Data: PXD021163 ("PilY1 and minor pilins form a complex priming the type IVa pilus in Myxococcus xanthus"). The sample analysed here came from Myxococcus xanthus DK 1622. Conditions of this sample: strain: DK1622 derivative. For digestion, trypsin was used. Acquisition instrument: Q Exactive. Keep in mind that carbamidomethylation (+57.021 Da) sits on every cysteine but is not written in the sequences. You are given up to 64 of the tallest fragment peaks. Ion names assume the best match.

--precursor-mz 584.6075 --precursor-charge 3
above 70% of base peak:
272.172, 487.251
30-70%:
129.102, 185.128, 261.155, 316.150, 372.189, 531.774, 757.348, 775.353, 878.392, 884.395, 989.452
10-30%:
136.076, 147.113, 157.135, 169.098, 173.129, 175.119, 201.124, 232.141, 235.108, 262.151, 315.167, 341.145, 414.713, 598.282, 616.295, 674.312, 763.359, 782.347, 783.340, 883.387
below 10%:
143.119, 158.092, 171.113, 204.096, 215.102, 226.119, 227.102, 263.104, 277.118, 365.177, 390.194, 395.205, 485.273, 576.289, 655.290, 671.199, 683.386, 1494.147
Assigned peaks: {"147.113": "y1", "261.155": "y2", "390.194": "y3", "487.251": "y4", "616.295": "y5", "763.359": "y6", "878.392": "y7", "674.312": "b8", "775.353": "b9", "989.452": "b11", "129.102": "y1-H2O", "372.189": "y3-H2O", "598.282": "y5-H2O", "169.098": "b2-NH3", "757.348": "b9-H2O", "315.167": "internal GGTV", "316.150": "internal TVD", "341.145": "internal PEN"}
Likeliest peptide: KGTDTGGGTVDFEPENK
Reliability: 99%
Other candidates: none in contention
Elemental formula: C73H114N20O30
Calculated mass: 1750.8010 Da
Precursor error: -0.2 ppm
Matched intensity: 50%
Bond coverage: 9 of 16
Protein match: Uncharacterized protein (MXAN_2036, Q1DAQ8)
Location: 78-94
Stretches of unproven order: K1-G8